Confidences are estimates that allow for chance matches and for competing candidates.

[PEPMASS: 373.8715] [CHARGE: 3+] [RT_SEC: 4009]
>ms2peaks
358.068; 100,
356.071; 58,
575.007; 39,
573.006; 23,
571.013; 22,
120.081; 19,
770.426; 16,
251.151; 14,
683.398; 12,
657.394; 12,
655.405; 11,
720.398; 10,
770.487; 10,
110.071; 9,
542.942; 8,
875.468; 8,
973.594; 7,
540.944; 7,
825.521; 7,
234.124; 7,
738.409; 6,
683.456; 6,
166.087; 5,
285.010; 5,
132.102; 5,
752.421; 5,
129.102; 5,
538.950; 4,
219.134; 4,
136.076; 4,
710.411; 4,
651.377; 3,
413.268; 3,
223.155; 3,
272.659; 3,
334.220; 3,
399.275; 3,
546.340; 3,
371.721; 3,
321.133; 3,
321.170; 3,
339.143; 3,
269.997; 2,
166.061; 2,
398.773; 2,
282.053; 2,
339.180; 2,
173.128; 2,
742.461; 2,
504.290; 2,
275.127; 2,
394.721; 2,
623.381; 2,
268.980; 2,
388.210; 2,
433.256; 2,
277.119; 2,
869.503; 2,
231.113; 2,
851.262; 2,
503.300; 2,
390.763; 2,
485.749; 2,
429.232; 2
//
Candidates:
* LRYIHSMSL, 0.90
Molecular formula: C50H82N14O13S
Mass error: +1.8 ppm
Bond coverage: 6 of 8
Source protein: Wee1-like protein kinase (WEE1, P30291)
Location: 414-422
Neutral mass: 1118.593 Da
Order not shown by the fragments: L1-Y3
Labelled peaks: 132.102 y1+ | 219.134 y2+ | 433.256 b3+ | 546.340 b4+ | 683.398 b5+ | 770.426 b6+ | 752.421 b6-H2O+ | 485.749 b8-H2O++ | 655.405 a5+ | 110.071 immonium H | 136.076 immonium Y

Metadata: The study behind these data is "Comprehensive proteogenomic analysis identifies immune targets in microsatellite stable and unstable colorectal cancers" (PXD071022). Sample from Homo sapiens. Experimental condition: material: primary tumor tissue (colon); clinical group: colorectal adenocarcinoma; extract: HLA class I peptides (W6/32 immunoprecipitation). Digestion enzyme: none used. Run on Orbitrap Ascend.